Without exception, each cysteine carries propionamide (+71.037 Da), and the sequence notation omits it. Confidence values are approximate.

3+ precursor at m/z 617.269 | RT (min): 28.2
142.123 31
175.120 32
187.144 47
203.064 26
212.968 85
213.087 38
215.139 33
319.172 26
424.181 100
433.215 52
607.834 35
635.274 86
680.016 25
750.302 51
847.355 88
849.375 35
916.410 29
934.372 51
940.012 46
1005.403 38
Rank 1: LTGSDHSFASPDSDSNGR
Certainty: very likely, 90%
Calculated monoisotopic mass: 1848.7874 Da
Intensity explained: 61%
Bonds covered: 7 of 17
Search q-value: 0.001
Protein: Cubilin (CUBN, F1MKV7)
Species: Bos taurus
Fragment ions:
  175.120 y1+
  187.144 a2+
  203.064 int. SD
  213.087 int. PD
  215.139 b2+
  424.181 y8++
  433.215 y4+
  635.274 y6+
  750.302 y7+
  847.355 y8+
  916.410 b9+

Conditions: Taxon: Bos taurus. The sample: strain: German Holstein; material: kidney cortex and medulla; medium: total mixed ration, 15% crude protein. The peptides result from digestion with trypsin. Data acquired on Q Exactive HF.